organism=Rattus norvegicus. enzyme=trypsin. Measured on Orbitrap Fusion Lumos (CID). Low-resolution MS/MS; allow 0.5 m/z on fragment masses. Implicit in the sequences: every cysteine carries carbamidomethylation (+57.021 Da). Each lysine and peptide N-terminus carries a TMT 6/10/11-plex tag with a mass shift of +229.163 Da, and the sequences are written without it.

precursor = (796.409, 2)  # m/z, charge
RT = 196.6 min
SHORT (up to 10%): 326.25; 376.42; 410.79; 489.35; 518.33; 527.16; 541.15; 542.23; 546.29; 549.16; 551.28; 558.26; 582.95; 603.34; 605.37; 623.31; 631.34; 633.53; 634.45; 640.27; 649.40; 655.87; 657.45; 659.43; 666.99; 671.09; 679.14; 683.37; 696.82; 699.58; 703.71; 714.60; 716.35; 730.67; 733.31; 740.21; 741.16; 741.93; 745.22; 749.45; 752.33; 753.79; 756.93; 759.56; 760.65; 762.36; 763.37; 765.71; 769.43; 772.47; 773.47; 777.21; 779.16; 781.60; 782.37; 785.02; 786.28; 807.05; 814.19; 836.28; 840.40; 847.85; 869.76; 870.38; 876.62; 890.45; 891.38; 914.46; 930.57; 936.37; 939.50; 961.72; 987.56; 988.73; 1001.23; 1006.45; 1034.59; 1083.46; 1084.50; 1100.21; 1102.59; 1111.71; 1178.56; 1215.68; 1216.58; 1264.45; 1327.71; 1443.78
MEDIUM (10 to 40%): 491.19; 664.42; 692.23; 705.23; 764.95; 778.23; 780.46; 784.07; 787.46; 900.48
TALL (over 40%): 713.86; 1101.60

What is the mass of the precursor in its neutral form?
The m/z less the proton mass (1.00728), all multiplied by 2, is 1590.803 Da.

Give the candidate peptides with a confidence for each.
NDVTGALSNPEVF
Match confidence: firm, 99%

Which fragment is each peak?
[(491.19, "y4"), (605.37, "y5"), (692.23, "y6"), (1034.59, "y10"), (558.26, "b3"), (659.43, "b4"), (900.48, "b7"), (987.56, "b8"), (1101.60, "b9"), (1327.71, "b11"), (769.43, "b6-H2O"), (988.73, "b8 13C"), (1102.59, "b9 13C")]

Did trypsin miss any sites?
None were missed.

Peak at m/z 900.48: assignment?
It is b7 at m/z 900.48: the first 7 residues (NDVTGAL), charge 1+.